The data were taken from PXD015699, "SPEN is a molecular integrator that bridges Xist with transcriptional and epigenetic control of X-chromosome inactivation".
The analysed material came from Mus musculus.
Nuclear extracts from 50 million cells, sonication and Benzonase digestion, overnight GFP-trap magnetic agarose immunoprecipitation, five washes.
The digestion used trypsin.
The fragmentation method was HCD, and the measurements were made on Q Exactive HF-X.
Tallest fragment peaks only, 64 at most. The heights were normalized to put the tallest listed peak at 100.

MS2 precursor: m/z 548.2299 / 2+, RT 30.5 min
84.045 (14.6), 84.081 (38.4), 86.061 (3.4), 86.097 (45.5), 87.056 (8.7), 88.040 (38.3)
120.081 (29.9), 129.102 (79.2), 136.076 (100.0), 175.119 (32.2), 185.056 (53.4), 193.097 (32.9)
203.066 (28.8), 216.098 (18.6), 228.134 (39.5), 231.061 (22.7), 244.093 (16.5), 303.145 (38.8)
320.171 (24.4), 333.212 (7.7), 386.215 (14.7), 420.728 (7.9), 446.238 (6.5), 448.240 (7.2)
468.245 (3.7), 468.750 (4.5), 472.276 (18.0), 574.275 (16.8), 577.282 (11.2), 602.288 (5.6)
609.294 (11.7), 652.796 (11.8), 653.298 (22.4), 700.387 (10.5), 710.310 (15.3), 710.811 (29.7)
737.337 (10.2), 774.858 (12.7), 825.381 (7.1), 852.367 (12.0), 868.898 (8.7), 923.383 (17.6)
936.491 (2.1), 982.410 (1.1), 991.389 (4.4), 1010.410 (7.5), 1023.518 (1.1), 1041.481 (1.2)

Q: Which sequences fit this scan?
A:
1) NEDYGMGPGR [99%]

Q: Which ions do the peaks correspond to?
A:
175.119 → y1
386.215 → y4
574.275 → y6
737.337 → y7
852.367 → y8
244.093 → b2
87.056 → a1
216.098 → a2
84.045 → imm E-H2O
88.040 → imm D
136.076 → imm Y

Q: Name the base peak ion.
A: The ion at m/z 136.076 is imm Y, corresponding to the immonium ion of tyrosine.